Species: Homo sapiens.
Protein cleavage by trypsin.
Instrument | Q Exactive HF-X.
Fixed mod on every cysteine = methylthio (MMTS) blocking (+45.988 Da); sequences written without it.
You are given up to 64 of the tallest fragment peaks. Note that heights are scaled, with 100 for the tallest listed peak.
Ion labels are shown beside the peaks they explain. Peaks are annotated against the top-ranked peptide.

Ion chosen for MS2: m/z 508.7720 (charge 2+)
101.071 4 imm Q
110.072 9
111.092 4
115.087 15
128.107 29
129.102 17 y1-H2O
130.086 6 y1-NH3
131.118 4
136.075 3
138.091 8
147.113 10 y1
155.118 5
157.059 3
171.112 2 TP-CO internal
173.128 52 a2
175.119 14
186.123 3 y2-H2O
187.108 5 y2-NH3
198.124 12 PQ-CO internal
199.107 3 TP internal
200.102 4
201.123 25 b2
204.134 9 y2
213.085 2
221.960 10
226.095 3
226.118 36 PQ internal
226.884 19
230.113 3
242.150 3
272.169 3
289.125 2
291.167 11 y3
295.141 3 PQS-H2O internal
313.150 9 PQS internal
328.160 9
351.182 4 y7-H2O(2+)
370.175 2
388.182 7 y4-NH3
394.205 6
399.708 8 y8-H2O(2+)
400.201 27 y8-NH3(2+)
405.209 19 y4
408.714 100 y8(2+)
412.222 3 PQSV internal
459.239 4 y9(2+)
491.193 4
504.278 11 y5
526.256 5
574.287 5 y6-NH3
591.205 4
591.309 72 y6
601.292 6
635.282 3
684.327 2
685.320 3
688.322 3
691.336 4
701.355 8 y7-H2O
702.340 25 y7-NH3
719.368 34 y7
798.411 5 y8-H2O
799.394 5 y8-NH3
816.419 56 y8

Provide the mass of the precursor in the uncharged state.
The m/z less the proton mass (1.00728), all multiplied by 2, is 1015.529 Da.

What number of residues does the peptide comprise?
The peptide has 10 residues.

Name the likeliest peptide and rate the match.
#1 VTPQSVNSGK (0.99)

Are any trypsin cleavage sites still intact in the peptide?
The peptide contains none.

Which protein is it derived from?
Protein MCM10 homolog (MCM10, Q7L590), residues 304 to 313.

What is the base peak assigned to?
At m/z 408.714 the ion is y8(2+), which denotes the last 8 residues (PQSVNSGK), charge 2+.

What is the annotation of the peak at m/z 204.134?
m/z 204.134 corresponds to y2, i.e. the last 2 residues (GK), charge 1+.